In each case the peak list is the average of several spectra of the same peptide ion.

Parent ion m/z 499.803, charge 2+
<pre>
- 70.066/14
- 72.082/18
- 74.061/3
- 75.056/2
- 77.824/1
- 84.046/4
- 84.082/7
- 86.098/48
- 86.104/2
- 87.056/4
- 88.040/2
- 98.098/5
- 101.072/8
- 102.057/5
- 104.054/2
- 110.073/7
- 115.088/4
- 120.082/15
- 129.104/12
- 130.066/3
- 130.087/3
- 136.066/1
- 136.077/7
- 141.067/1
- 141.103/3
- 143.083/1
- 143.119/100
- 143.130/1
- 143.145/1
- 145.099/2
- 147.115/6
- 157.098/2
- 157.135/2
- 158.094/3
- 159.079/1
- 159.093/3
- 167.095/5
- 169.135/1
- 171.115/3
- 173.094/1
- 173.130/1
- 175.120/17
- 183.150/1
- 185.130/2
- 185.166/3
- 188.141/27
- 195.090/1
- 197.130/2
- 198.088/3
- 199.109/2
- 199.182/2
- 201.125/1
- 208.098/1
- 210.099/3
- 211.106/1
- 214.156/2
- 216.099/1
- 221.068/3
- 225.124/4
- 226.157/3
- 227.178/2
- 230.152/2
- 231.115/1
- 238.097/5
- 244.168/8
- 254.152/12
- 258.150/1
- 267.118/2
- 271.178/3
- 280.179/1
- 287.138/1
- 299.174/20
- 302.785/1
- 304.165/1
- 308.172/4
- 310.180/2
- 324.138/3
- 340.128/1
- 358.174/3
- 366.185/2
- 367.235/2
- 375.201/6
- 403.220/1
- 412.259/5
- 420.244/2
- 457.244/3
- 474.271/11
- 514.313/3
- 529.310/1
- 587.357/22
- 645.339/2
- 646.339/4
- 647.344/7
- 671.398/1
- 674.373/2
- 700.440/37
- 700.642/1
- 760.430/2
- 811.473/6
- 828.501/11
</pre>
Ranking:
#1 (+57.02)-LQIIVAER: firm, 99%
Modifications: carbamidomethylation on the N-terminus | Chemical formula: C44H79N13O13 | Share of listed intensity explained: 57% | Bond coverage: 7 of 7 | Protein: Cell division topological specificity factor (minE, P0A734) | Protein's organism: Escherichia coli | Residues the ladder does not order: none
Peak annotations:
- 143.119: a1+
- 86.098: imm. L/I
- 700.440: y6+
- 587.357: y5+
- 299.174: b2+
- 72.082: imm. V
- 175.120: y1+
- 474.271: y4+
- 828.501: y7+
- 101.072: imm. Q
- 811.473: y7-NH3+
- 375.201: y3+
- 102.057: imm. E
- 412.259: b3+
- 84.046: imm. E-H2O
- 171.115: b1+
- 358.174: y3-NH3+
- 271.178: a2+
- 158.094: y1-NH3+
- 457.244: y4-NH3+
- 199.182: int. II-CO
- 227.178: int. II
- 287.138: y2-NH3+
- 304.165: y2+

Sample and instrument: Sample source (organism): Escherichia coli. Fragmentation = HCD.